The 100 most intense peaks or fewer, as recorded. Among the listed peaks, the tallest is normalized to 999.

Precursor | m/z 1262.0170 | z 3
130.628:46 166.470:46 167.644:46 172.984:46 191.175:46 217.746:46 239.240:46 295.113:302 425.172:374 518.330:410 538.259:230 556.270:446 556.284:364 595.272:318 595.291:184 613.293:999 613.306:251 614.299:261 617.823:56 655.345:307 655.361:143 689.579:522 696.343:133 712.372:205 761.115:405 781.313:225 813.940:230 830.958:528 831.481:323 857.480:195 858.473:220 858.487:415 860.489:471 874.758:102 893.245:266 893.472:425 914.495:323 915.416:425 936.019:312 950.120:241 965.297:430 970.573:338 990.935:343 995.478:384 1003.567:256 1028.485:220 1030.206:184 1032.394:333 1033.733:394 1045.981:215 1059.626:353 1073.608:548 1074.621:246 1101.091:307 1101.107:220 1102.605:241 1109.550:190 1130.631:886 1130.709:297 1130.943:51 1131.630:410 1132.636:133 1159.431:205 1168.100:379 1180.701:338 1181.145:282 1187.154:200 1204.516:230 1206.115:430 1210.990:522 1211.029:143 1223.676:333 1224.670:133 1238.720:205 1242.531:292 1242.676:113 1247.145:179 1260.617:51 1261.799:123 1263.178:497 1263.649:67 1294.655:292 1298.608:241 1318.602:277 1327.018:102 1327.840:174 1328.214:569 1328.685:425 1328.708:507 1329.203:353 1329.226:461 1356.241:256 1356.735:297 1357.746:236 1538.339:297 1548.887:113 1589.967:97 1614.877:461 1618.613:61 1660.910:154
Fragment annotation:
- b(6), 613.293
- b(11), 1130.631
- y(18) 2+, 830.958
- b(11) M+1, 1131.630
- y(10), 970.573
- y(12), 1180.701
- y(24) 2+, 1101.091
- b(6) M+1, 614.299
- y(26) 2+, 1187.154
- y(9), 857.480
- b(6)-H2O, 595.291
- y(18), 1660.910
- b(11) M+2, 1132.636
Putative peptide: [Carbamidomethyl]-ASPATQPPPLLPPSATGPDATVGGPAPTPLLPPSATASVK
Assignment confidence: 0.35
Could also be: n/a
Precursor neutral mass: 3783.029 Da

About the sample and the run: Sample species: Homo sapiens. Sample conditions: strain: FreeStyle 293-F; material: cells; treatment: biotinylated GCGR antagonist; dose: 1 µM; time: 10 min. Digestion enzyme: trypsin.